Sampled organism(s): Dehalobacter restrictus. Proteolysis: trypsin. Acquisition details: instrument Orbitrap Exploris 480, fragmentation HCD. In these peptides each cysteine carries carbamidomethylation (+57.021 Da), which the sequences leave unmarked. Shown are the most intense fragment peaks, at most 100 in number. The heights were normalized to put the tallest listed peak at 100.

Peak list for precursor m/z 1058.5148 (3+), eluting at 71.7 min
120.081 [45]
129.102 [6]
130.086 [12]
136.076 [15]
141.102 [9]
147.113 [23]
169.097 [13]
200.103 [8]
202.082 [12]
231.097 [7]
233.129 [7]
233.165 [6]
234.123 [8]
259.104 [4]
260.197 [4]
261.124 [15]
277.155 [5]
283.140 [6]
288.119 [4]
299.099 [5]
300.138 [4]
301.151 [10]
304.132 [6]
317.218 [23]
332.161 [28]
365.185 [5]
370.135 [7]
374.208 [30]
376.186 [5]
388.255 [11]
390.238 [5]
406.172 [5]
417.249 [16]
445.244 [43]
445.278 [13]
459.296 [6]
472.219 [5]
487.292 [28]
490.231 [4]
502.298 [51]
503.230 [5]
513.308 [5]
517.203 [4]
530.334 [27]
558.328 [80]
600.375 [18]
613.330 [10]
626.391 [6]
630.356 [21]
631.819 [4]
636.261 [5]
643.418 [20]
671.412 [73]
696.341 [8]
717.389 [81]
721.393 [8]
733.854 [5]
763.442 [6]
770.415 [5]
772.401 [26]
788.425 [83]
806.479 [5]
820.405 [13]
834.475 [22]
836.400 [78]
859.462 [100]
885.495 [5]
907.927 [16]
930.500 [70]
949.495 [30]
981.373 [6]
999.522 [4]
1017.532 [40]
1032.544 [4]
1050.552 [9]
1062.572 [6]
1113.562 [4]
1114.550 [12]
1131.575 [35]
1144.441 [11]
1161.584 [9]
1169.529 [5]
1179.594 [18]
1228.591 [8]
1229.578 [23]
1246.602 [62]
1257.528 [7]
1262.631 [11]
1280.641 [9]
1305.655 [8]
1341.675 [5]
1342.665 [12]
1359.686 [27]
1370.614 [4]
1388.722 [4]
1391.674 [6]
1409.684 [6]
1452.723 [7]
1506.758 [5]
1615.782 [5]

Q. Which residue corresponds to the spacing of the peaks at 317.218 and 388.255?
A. The gap comes to 71.037. The residue that fits is alanine (A), residue mass 71.037.

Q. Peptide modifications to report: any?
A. The answer is no.

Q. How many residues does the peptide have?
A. Number of residues: 31.

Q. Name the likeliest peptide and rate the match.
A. APYLLIYDTETEGSNFLDNSAAASQGGAGIK
Match confidence: very strong

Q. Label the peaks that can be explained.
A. y1 at 147.113, y2 at 260.197, y3 at 317.218, y4 at 388.255, y5 at 445.278, y6 at 502.298, y7 at 630.356, y8 at 717.389, y9 at 788.425, y10 at 859.462, y11 at 930.500, y12 at 1017.532, y13 at 1131.575, y14 at 1246.602, y15 at 1359.686, y16 at 1506.758, b2 at 169.097, b3 at 332.161, b4 at 445.244, b5 at 558.328, b6 at 671.412, b7 at 834.475, b8 at 949.495, b9 at 1050.552, b10 at 1179.594, b11 at 1280.641, b12 at 1409.684, y1-H2O at 129.102, y1-NH3 at 130.086, y7-NH3 at 613.330, y9-H2O at 770.415, y12-H2O at 999.522, y13-H2O at 1113.562, y13-NH3 at 1114.550, y14-H2O at 1228.591, y14-NH3 at 1229.578, y15-H2O at 1341.675, y15-NH3 at 1342.665, b9-H2O at 1032.544, b10-H2O at 1161.584, b11-H2O at 1262.631, b12-H2O at 1391.674, a2 at 141.102, a4 at 417.249, a5 at 530.334, a6 at 643.418, a7 at 806.479, internal SN at 202.082, internal TE at 231.097, internal PY-CO at 233.129, internal GSN at 259.104, internal PY at 261.124, internal YL at 277.155, internal TEG at 288.119, internal PYL at 374.208, internal FLD at 376.186, internal YLL at 390.238, internal GSNF at 406.172, internal PYLL at 487.292, internal NFLD at 490.231, internal PYLLI at 600.375, internal PYLLIY at 763.442, F immonium at 120.081, Y immonium at 136.076
Probably co-isolated: AQTMAYFDQLIPSGMVM[Oxidation]AK (2+, m/z 1059.51): b2 at 200.103, b3 at 301.151, y3 at 365.185, b5 at 503.230, y8 at 836.400, y10 at 1062.572, b10 at 1169.529, y12 at 1305.655, y13 at 1452.723, y14 at 1615.782